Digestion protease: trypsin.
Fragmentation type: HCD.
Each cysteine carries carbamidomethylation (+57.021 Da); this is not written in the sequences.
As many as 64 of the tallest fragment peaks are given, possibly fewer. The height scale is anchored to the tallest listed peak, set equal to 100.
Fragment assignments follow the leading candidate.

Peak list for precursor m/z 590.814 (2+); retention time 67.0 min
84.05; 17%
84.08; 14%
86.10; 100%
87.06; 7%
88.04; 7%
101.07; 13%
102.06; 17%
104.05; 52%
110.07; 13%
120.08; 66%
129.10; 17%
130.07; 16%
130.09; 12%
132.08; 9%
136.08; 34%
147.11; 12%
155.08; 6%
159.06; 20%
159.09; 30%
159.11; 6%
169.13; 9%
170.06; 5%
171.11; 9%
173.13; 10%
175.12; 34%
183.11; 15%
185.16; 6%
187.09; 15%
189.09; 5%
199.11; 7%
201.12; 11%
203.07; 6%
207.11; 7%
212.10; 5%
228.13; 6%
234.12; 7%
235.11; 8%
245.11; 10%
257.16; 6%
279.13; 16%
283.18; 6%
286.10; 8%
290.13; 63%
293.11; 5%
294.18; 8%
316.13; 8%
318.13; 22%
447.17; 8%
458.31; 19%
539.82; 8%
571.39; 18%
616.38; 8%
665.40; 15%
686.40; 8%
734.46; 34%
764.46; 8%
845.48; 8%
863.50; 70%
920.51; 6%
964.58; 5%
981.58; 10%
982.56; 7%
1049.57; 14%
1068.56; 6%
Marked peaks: 175.12 (y1), 458.31 (y4), 571.39 (y5), 734.46 (y6), 863.50 (y7), 1049.57 (y8), 318.13 (b2), 447.17 (b3), 257.16 (y2-NH3), 845.48 (y7-H2O), 290.13 (a2), 293.11 (int EY), 316.13 (int WE), 84.05 (imm. E-H2O), 86.10 (imm. L/I), 102.06 (imm. E), 104.05 (imm. M), 136.08 (imm. Y), 159.09 (imm. W)
Interpretation: MWEYLALVR
How sure: 99%
Calculated mass: 1179.6111 Da
Backbone bonds with an ion: 6 of 8
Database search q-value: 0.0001
Observed mass: 1179.613 Da
Order taken from the database: A6-V8